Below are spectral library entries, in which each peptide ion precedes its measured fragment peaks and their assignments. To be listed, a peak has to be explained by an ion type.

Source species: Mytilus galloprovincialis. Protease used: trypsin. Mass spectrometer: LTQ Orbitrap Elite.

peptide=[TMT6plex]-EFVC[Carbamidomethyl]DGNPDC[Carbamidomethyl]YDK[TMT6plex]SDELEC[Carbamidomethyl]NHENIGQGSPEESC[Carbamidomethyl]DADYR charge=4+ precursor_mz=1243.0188
110.071/0.34 "immonium H"
133.043/0.05 "immonium C(cam)"
136.076/0.07 "immonium Y"
175.119/0.13 "y1"
199.107/0.03 "int. PE-CO"
227.103/0.05 "int. PE"
230.170/0.28 "intact tag"
267.109/0.04 "int. HE"
276.064/0.06 "int. C[Carbamidomethyl]D"
321.156/0.05 "y2-NH3"
331.218/0.08 "a1"
338.182/1.00 "y2"
356.145/0.04 "int. PEE"
359.213/0.25 "b1"
381.149/0.03 "int. NHE"
478.287/0.09 "a2"
506.280/0.25 "b2"
524.246/0.25 "y4"
560.323/0.04 "int. DK[TMT6plex]S"
577.351/0.05 "a3"
605.349/0.21 "b3"
718.233/0.03 "int. PEESC[Carbamidomethyl]D"
765.377/0.07 "b4"
880.405/0.33 "b5"
886.343/0.08 "y7"
937.426/0.14 "b6"
1015.379/0.09 "y8"
1023.476/0.12 "a7"
1051.469/0.40 "b7"
1144.414/0.04 "y9"
1195.515/0.06 "b16 2+"
1263.548/0.09 "b9"
1328.489/0.07 "y11"
1385.524/0.17 "y12"
1453.601/0.04 "b20 2+"
1513.585/0.05 "y13"
1570.603/0.39 "y14"
1683.700/0.10 "y15"
Match probability: 99%